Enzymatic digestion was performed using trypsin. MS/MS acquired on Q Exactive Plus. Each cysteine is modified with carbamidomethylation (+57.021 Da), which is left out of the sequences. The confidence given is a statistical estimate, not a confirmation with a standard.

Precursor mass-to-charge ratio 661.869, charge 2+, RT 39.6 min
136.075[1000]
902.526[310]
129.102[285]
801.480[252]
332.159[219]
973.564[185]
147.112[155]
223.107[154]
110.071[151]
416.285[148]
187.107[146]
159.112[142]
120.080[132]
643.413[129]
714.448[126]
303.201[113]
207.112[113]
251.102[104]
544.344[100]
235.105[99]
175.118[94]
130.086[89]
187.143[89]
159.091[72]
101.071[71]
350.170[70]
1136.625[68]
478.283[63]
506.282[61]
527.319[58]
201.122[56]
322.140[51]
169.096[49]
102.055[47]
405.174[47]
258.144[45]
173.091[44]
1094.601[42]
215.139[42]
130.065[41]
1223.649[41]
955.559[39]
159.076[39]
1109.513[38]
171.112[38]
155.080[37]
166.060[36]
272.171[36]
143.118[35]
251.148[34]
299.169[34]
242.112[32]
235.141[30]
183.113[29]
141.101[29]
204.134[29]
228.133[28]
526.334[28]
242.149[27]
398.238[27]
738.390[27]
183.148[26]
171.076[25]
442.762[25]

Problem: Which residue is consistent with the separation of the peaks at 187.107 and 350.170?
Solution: With a residue mass of 163.063, tyrosine (Y) matches the gap of 163.063.

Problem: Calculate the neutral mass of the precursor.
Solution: The value is 1321.723 Da, the product of (m/z − 1.00728) and 2.

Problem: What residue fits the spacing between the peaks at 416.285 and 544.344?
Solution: A residue mass of 128.059, that of glutamine (Q), matches the observed gap of 128.059.

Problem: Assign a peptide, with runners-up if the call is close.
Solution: {"VSYATSAVQLGVK": "near certain, 99%"}

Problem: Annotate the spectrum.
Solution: y1 = 147.112, y3 = 303.201, y4 = 416.285, y5 = 544.344, y6 = 643.413, y7 = 714.448, y8 = 801.480, y9 = 902.526, y10 = 973.564, y11 = 1136.625, y12 = 1223.649, b2 = 187.107, b3 = 350.170, y1-H2O = 129.102, y1-NH3 = 130.086, y5-NH3 = 527.319, y9-H2O++ = 442.762, y10-H2O = 955.559, y10-H2O++ = 478.283, b2-H2O = 169.096, b3-H2O = 332.159, a2 = 159.112, int AV-CO = 143.118, int AT-H2O = 155.080, int SA = 159.076, int AV = 171.112, int AT = 173.091, int YA-CO = 207.112, int SY-CO = 223.107, int VQ = 228.133, int YA = 235.105, int QL = 242.149, int SY = 251.102, int SAV = 258.144, int AVQ = 299.169, int SYA = 322.140, int VQLG = 398.238, immonium Q = 101.071, immonium Y = 136.075

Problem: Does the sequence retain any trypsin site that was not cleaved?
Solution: No, none.

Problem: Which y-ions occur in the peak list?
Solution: y1, y3, y4, y5, y6, y7, y8, y9, y10, y11 and y12.

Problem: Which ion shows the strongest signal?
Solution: m/z 136.075 = immonium Y; the immonium ion of tyrosine.

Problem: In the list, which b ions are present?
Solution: b2 and b3.